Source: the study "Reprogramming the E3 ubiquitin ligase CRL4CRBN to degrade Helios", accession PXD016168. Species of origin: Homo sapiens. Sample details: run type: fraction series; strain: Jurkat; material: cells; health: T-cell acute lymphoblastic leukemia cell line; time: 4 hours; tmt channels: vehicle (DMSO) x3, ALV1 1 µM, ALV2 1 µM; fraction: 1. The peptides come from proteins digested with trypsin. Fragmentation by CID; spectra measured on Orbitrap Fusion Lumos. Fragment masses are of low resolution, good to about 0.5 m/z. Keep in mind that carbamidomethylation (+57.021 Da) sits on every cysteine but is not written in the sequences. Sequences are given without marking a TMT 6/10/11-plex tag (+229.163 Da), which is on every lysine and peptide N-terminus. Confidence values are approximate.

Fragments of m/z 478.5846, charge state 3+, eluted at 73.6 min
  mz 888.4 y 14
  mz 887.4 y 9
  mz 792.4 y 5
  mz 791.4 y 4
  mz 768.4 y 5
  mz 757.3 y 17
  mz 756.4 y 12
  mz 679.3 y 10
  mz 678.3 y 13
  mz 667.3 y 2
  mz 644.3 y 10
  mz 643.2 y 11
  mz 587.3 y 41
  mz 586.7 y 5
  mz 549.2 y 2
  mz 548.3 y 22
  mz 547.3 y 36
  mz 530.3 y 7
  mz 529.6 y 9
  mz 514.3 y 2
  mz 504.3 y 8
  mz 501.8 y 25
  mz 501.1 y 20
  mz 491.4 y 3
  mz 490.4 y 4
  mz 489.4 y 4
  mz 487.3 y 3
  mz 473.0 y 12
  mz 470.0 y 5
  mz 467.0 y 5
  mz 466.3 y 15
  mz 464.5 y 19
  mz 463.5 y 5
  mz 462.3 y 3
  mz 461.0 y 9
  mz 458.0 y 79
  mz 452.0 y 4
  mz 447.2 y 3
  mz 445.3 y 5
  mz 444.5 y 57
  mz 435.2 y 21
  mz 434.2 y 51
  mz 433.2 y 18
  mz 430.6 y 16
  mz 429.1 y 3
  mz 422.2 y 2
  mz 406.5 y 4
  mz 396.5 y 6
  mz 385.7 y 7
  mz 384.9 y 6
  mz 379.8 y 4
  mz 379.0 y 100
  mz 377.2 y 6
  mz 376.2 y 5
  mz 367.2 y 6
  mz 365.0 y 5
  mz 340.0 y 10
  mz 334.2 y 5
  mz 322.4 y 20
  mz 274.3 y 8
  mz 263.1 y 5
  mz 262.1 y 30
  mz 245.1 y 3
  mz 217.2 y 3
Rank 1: HFELMIGDSR (99%)
Modified residues: only the fixed ones | Molecular formula: C60[13C]4H101N16[15N]O18S | Theoretical neutral mass: 1432.7336 Da | Backbone bonds with an ion: 8 of 9 | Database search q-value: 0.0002 | From protein: Transcription elongation factor, mitochondrial (TEFM, Q96QE5) | Position in protein: 284-293 | Measured neutral mass: 1432.732 Da | Order not shown by the fragments: S9-R10
Peak annotations: y2-17 (245.1); y2 (262.1); y5^2+ (274.3); b3^2+ (322.4); y6^2+ (340.0); b1 (367.2); y3 (377.2); b4^2+ (379.0); y4 (434.2); y4 13C (435.2); b5^2+ (444.5); y8^2+ (461.0); b6^2+ (501.1); b2 (514.3); b7^2+ (529.6); y5 (547.3); b8^2+ (586.7); b3 (643.2); y6 (678.3); b4 (756.4); y7 (791.4); b5 (887.4)